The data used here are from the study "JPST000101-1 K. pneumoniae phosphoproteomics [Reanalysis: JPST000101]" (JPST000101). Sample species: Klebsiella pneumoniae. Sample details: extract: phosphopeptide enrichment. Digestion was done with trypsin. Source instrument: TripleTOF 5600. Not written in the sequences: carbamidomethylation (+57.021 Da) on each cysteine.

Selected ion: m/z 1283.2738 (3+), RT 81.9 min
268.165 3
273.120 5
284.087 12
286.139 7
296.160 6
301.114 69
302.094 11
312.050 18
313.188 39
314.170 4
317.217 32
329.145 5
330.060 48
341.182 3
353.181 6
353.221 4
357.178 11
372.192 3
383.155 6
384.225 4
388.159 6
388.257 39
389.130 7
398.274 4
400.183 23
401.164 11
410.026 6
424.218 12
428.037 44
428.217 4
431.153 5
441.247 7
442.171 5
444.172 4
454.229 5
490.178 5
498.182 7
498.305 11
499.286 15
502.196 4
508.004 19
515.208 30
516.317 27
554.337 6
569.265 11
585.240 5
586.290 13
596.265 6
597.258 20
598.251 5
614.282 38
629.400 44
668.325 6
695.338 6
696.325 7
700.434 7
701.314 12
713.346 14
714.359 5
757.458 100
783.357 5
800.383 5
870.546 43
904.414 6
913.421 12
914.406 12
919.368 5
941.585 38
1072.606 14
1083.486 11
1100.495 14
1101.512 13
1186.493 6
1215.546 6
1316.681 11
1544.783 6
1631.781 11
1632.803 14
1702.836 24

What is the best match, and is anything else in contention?
NDAVDVVSNWMTSGEDIQAIASNNDEMAIGALQALGK
Certainty: 99%

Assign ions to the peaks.
y8: 757.458
b3: 301.114
y6: 629.400
y9: 870.546
int(IQA): 313.188
y4: 388.257
b6: 614.282
y10: 941.585
y3: 317.217
b5: 515.208
y5: 516.317
y17: 1702.836
b4: 400.183
b6-NH3: 597.258
y5-NH3: 499.286
b7: 713.346
y11: 1072.606
b10: 1100.495
b3-NH3: 284.087
b9: 914.406
b10-NH3: 1083.486
y16: 1631.781
y13: 1316.681
int(DIQ): 357.178
int(DAVD): 401.164
int(SGED): 389.130
y7: 700.434
b5-NH3: 498.182
b7-NH3: 696.325
int(DAV): 286.139
int(SNW): 388.159
b4-NH3: 383.155
b7-H2O: 695.338
y15: 1544.783
b6-H2O: 596.265
b8: 800.383
a3: 273.120
int(SNND): 431.153
b8-NH3: 783.357
int(DIQA): 428.217
int(QAIA): 384.225
int(VDV): 314.170

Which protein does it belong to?
Sugar ABC transporter substrate-binding protein (FME62_03985, A0AAW9URE3), residues 193 to 229; number of other genes with the same peptide: 5.